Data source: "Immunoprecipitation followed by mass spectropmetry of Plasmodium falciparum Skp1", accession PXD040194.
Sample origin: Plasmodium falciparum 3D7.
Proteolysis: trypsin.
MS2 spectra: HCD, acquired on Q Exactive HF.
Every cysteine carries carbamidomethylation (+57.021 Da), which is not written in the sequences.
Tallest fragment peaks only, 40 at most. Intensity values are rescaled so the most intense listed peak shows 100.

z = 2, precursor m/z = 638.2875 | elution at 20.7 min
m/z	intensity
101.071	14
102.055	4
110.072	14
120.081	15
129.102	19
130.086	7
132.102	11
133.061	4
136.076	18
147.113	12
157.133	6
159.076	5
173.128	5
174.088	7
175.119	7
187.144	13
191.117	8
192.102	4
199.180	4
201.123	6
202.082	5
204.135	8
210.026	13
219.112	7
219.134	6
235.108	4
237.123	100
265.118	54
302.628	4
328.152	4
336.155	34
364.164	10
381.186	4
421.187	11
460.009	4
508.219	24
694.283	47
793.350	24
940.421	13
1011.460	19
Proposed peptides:
  TYAFVGESGCGK (high, 99%)
Mods: only the fixed ones; Formula: C55H82N14O19S; Calculated monoisotopic mass: 1274.5601 Da; Precursor error: +0.2 ppm; Cleavages seen: 9 of 11; From protein: Multidrug resistance protein 1 (PF3D7_0523000, Q7K6A5); Taxon: Plasmodium falciparum; Measured neutral mass: 1274.560 Da; Order not shown by the fragments: T1-Y2, G6-E7
Ion assignments: E immonium 102.055, F immonium 120.081, y_1-H2O 129.102, y_1-NH3 130.086, Y immonium 136.076, y_1 147.113, internal-AF-CO 191.117, y_2 204.135, internal-AF 219.112, internal-YA 235.108, a_2 237.123, b_2 265.118, b_3 336.155, y_3 364.164, y_4 421.187, y_5 508.219, y_7 694.283, y_8 793.350, y_9 940.421, y_10 1011.460